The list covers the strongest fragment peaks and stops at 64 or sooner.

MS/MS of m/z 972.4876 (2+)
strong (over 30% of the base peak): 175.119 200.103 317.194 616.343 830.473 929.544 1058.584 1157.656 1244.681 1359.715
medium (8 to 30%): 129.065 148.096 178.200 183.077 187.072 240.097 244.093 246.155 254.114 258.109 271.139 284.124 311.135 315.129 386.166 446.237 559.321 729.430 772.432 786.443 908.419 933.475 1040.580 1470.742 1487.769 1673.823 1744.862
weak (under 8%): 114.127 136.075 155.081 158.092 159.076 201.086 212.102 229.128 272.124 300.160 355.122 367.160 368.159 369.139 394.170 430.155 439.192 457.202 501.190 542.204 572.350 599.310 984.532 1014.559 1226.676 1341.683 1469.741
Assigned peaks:
- 175.12: y1 +R
- 246.16: y2 +A
- 317.19: y3 +A
- 446.24: y4 +E
- 559.32: y5 +L
- 616.34: y6 +G
- 729.43: y7 +L
- 830.47: y8 +T
- 929.54: y9 +V
- 1058.58: y10 +E
- 1157.66: y11 +V
- 1244.68: y12 +S
- 1359.72: y13 +D
- 1487.77: y14 +Q
- 1673.82: y16 +GE
- 1744.86: y17 +A
- 200.10: b2 +AQ
- 271.14: b3 +A
- 457.20: b5 +GE
- 158.09: y1-NH3
- 229.13: y2-NH3
- 599.31: y6-NH3
- 1040.58: y10-H2O
- 1226.68: y12-H2O
- 1341.68: y13-H2O
- 1469.74: y14-H2O
- 1470.74: y14-NH3
- 183.08: b2-NH3
- 254.11: b3-NH3
- 311.14: b4-NH3
- 439.19: b5-H2O
- 129.07: internal AG
- 159.08: internal GE-CO
- 187.07: internal GE
- 201.09: internal EA
- 240.10: internal EQ-H2O
- 244.09: internal QD
- 258.11: internal EQ
- 272.12: internal EAA
- 315.13: internal GEQ
- 386.17: internal QAGE
- 430.16: internal GEQD
Assignment: AQAGEQDSVEVTLGLEAAR
P(correct): 0.99
Calculated monoisotopic mass: 1942.9596 Da; From protein: Nestin (Nes, Q6P5H2); Location: 1335-1353; Species: Mus musculus; Neutral mass: 1942.961 Da; Residues whose order the peaks leave open: A1-Q2, G4-E5

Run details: Sample from Mus musculus. The study asks which neuronal proteins are proteolytically processed during glutamate-induced excitotoxicity, using N-terminomics (TAILS) on cultured mouse cortical neurons. Untreated neurons and neurons treated with 100 µM glutamate, with or without 20 µM calpeptin, for 30 or 240 min were differentially dimethyl-labelled and combined 1:1, in three biological replicates. These runs appear to be fractions of a calpeptin plus glutamate, 240 min, replicate 3 mix. The sample: strain: C57BL/6; material: primary cortical neurons (embryonic, 7 days in vitro); medium: neurobasal medium with B27; extract: N-terminal peptide enrichment (TAILS); fraction: fraction 1. Protein cleavage by trypsin. Instrument: LTQ Orbitrap (fragmentation by HCD).